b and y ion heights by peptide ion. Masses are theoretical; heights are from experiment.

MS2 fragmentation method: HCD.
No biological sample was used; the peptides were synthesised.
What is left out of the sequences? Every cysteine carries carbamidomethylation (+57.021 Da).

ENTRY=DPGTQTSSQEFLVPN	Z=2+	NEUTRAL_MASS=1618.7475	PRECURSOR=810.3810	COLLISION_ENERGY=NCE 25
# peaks
  133.061;56 (y1)
  213.087;51 (b2)
  230.114;1000 (y2)
  329.182;60 (y3)
  1031.428;58 (b10)
  1178.496;74 (b11)
  1291.580;67 (b12)
  1390.649;127 (b13)

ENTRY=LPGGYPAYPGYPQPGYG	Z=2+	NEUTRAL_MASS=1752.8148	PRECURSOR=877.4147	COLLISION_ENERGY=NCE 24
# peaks
  239.103;93 (y2)
  393.177;1000 (y4)
  488.250;78 (b5)
  618.288;232 (y6)
  656.340;70 (b7)
  819.404;362 (b8)
  935.426;257 (y9)
  973.478;39 (b10)
  1136.541;413 (b11)
  1361.652;590 (b13)

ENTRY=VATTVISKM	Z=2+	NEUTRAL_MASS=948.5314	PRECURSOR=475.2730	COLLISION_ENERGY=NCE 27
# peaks
  150.058;148 (y1)
  171.113;654 (b2)
  272.160;129 (b3)
  278.153;176 (y2)
  289.173;23 (y5++)
  339.696;21 (y6++)
  365.185;335 (y3)
  373.208;89 (b4)
  390.220;89 (y7++)
  400.747;21 (b8++)
  425.739;6 (y8++)
  472.277;68 (b5)
  478.269;500 (y4)
  577.338;427 (y5)
  585.361;19 (b6)
  672.393;7 (b7)
  678.385;333 (y6)
  779.433;1000 (y7)
  800.488;21 (b8)
  850.470;402 (y8)

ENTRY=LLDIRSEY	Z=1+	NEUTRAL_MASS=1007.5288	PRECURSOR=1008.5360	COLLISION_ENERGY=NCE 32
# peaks
  182.081;5 (y1)
  227.175;26 (b2)
  342.202;103 (b3)
  398.156;8 (y3)
  455.286;13 (b4)
  554.257;36 (y4)
  611.388;67 (b5)
  667.341;1000 (y5)
  698.420;16 (b6)
  782.368;26 (y6)
  827.462;59 (b7)

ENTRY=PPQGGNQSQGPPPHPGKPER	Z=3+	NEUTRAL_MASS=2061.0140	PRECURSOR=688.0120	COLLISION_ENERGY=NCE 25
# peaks
  175.119;184 (y1)
  195.113;73 (b2)
  323.171;72 (b3)
  342.195;96 (y6++)
  401.214;196 (y3)
  507.778;202 (y9++)
  556.304;417 (y10++)
  584.815;274 (y11++)
  679.316;77 (b7)
  683.383;1000 (y6)
  690.326;738 (b14++)
  692.360;80 (y13++)
  831.411;123 (b17++)
  870.432;198 (y17++)
  894.406;90 (b9)
  917.495;253 (y8)
  934.462;100 (y18++)
  944.458;303 (b19++)
  951.428;404 (b10)
  982.988;244 (y19++)
  1014.548;356 (y9)
  1111.601;111 (y10)
  1379.645;66 (b14)

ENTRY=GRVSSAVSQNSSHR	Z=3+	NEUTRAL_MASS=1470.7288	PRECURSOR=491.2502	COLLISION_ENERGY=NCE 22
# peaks
  175.119;59 (y1)
  329.188;121 (b7++)
  364.675;101 (y6++)
  372.704;87 (b8++)
  399.210;157 (y3)
  408.191;394 (y7++)
  486.242;1000 (y4)
  487.262;126 (b5)
  537.270;114 (b11++)
  558.299;490 (b6)
  600.285;448 (y5)
  649.316;116 (b13++)
  657.368;518 (b7)
  728.343;174 (y6)
  744.400;133 (b8)
  815.375;311 (y7)
  872.458;88 (b9)

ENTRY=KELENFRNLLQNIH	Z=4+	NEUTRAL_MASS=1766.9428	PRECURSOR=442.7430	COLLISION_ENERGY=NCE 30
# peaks
  156.077;533 (y1)
  256.135;20 (y4++)
  258.145;20 (b2)
  269.161;114 (y2)
  312.677;11 (y5++)
  344.514;6 (b8+++)
  371.229;54 (b3)
  381.195;7 (b6++)
  382.208;8 (b9+++)
  383.204;145 (y3)
  459.246;40 (b7++)
  500.271;39 (b4)
  504.291;25 (y8++)
  511.262;340 (y4)
  516.267;859 (b8++)
  572.809;1000 (b9++)
  577.825;20 (y9++)
  614.314;14 (b5)
  624.346;32 (y5)
  629.351;118 (b10++)
  634.847;14 (y10++)
  1031.527;17 (b8)

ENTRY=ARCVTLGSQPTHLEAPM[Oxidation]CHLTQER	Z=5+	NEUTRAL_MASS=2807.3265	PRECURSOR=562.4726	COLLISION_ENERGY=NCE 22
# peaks
  175.119;8 (y1)
  228.146;9 (b2)
  244.126;10 (b4++)
  294.650;288 (b5++)
  351.192;60 (b6++)
  379.703;32 (b7++)
  388.176;24 (b3)
  423.219;30 (b8++)
  472.224;5 (y7++)
  487.245;147 (b4)
  487.248;147 (b9++)
  500.903;6 (y12+++)
  533.268;21 (y4)
  541.275;19 (b15+++)
  546.589;28 (y13+++)
  580.271;9 (y14+++)
  588.292;281 (b5)
  594.268;29 (y9++)
  612.622;366 (y15+++)
  629.787;38 (y10++)
  655.309;40 (y16+++)
  684.319;184 (y17+++)
  694.308;16 (y11++)
  701.376;72 (b6)
  703.326;1000 (y18+++)
  741.021;370 (y19+++)
  750.850;21 (y12++)
  758.398;34 (b7)
  774.704;46 (y20+++)
  819.380;10 (y13++)
  845.430;11 (b8)
  918.430;32 (y15++)

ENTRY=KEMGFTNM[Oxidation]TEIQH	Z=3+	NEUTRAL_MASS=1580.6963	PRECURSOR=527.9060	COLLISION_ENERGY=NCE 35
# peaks
  156.077;1000 (y1)
  199.113;4 (y3++)
  258.145;61 (b2)
  284.135;136 (y2)
  314.158;5 (y5++)
  347.665;9 (b6++)
  387.676;23 (y6++)
  389.185;75 (b3)
  397.219;225 (y3)
  404.687;13 (b7++)
  444.698;12 (y7++)
  446.207;112 (b4)
  478.204;39 (b8++)
  495.221;51 (y8++)
  526.262;200 (y4)
  593.275;153 (b5)
  627.310;159 (y5)
  694.323;58 (b6)
  774.345;36 (y6)
  808.366;94 (b7)
  888.388;11 (y7)
  955.401;6 (b8)

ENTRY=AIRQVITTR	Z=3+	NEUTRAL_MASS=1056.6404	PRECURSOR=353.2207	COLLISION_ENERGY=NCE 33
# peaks
  171.118;6 (b3++)
  175.119;301 (y1)
  185.128;36 (b2)
  189.111;7 (y3++)
  235.148;31 (b4++)
  276.167;118 (y2)
  284.682;9 (b5++)
  341.224;208 (b6++)
  341.230;208 (b3)
  377.214;1000 (y3)
  437.267;180 (y7++)
  469.288;416 (b4)
  490.298;296 (y4)
  493.809;86 (y8++)
  568.357;401 (b5)
  589.367;25 (y5)
  681.441;11 (b6)
  717.425;16 (y6)

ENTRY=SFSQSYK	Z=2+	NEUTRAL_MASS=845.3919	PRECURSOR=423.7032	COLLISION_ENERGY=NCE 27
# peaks
  147.113;43 (y1)
  235.108;161 (b2)
  306.653;6 (y5++)
  310.176;54 (y2)
  322.140;10 (b3)
  380.187;41 (y6++)
  397.208;112 (y3)
  450.198;2 (b4)
  525.267;49 (y4)
  537.230;2 (b5)
  612.299;1000 (y5)
  759.367;56 (y6)

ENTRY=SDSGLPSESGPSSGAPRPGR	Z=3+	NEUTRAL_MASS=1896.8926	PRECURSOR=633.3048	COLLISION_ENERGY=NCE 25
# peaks
  203.066;18 (b2)
  290.098;12 (b3)
  329.193;3 (y3)
  347.120;52 (b4)
  399.222;1 (y8++)
  460.204;128 (b5)
  491.265;7 (y10++)
  519.776;20 (y11++)
  557.257;3 (b6)
  563.292;40 (y12++)
  627.813;19 (y13++)
  644.289;3 (b7)
  671.329;38 (y14++)
  719.855;1000 (y15++)
  773.331;2 (b8)
  776.397;10 (y16++)
  804.908;22 (y17++)
  848.424;23 (y18++)